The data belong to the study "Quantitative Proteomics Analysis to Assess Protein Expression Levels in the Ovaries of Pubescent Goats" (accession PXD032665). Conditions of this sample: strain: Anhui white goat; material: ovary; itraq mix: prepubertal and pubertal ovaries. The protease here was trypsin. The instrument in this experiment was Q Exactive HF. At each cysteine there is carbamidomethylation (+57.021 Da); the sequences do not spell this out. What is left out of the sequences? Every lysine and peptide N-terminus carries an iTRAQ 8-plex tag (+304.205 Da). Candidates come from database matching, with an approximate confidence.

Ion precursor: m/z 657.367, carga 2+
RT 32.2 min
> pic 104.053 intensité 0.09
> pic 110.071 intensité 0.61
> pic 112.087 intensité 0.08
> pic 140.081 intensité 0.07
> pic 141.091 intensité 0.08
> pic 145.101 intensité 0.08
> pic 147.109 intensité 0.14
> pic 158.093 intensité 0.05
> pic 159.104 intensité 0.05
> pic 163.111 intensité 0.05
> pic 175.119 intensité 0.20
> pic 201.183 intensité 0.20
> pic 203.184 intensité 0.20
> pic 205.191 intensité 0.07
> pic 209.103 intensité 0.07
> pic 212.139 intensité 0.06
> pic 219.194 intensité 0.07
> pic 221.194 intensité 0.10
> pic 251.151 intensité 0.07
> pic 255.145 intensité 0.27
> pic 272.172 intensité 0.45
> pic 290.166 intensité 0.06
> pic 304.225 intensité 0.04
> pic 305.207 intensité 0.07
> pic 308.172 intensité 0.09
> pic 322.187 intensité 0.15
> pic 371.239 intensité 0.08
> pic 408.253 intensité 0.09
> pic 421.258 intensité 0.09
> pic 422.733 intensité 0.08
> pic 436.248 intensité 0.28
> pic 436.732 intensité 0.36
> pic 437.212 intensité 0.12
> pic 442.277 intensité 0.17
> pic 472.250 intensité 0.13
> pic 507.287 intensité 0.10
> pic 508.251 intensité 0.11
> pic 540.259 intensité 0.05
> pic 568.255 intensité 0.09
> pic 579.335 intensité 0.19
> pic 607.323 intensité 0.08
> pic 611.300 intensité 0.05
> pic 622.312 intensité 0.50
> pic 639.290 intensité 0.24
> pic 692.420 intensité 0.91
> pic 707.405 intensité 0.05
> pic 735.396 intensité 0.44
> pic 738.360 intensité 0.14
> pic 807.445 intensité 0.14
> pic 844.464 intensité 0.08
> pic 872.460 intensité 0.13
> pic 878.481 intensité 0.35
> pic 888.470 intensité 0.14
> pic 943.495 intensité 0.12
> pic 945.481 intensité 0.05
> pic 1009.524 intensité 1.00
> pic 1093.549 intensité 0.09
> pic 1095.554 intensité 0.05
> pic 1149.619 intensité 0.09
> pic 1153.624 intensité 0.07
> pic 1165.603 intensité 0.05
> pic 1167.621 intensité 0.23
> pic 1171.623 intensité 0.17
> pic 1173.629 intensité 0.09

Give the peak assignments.
104.05,imm. M
110.07,imm. H
112.09,imm. R-NH3
158.09,y1-NH3
175.12,y1
209.10,HA internal
251.15,LH internal
255.15,y2-NH3
272.17,y2
308.17,HAV internal
322.19,LHA internal
371.24,y3
408.25,a1
421.26,LHAV internal
436.25,b1
436.73,b5²⁺
437.21,ADLH internal
442.28,y4
472.25,b6²⁺
507.29,b2
579.34,y5
622.31,b3
692.42,y6
707.41,a4
735.40,b4
807.45,y7
844.46,a5
872.46,b5
878.48,y8
943.50,b6

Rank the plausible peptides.
MADLHAVPR (confidence 99%)